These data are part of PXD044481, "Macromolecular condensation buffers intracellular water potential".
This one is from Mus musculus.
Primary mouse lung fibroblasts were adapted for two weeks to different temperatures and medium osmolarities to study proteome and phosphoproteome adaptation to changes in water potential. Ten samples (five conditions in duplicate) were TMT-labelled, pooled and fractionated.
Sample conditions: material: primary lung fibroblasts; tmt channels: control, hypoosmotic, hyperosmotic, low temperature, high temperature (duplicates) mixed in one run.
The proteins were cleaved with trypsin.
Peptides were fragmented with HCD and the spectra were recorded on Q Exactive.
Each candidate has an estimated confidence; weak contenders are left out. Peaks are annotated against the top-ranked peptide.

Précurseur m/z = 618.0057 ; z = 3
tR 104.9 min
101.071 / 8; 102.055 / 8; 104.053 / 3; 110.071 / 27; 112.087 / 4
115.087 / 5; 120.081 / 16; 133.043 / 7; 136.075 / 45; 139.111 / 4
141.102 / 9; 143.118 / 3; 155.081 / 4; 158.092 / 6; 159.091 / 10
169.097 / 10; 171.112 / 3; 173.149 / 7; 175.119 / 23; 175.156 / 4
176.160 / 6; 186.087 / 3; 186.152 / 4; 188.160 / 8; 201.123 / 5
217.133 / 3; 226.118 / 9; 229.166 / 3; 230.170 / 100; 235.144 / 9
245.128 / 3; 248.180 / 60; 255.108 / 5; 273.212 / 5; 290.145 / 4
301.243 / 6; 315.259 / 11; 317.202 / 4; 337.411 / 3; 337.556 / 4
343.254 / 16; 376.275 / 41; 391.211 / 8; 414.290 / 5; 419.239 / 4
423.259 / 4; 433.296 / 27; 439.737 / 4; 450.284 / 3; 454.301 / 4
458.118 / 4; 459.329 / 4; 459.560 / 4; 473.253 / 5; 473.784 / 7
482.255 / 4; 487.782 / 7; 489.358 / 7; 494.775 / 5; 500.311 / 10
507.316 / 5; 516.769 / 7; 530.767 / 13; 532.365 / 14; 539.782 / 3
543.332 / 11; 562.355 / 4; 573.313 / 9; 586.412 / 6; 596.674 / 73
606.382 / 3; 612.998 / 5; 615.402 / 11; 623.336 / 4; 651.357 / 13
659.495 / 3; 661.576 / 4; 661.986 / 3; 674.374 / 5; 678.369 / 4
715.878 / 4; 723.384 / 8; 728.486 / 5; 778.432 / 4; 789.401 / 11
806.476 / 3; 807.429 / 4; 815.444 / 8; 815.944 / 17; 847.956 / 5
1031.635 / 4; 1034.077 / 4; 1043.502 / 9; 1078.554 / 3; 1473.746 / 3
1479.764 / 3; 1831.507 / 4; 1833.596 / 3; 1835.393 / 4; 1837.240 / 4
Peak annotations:
y1	376.275
y2	433.296
y3	532.365
b1	343.254
b2	414.290
b3	543.332
b4	674.374
b5	789.401
b6^2+	473.253
b7^2+	530.767
y4-CH4SO	615.402
y5-CH4SO	728.486
b7-NH3	1043.502
a1	315.259
p-CH4SO^3+	596.674
imm(E)	102.055
imm(M)	104.053
imm(R-NH3)	112.087
tag ion	230.170
First choice: (tmt)-LAEMDRDLM(ox)VGK(tmt) - high
Mods: a TMT 6/10/11-plex tag on the N-terminus, oxidation on M9 and a TMT 6/10/11-plex tag on K12; Theoretical neutral mass: 1851.0000 Da; Mass error: -2.5 ppm; Bond coverage: 10 of 11; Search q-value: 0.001; Protein match: Protein LZIC (Lzic, Q8K3C3); Observed mass: 1850.995 Da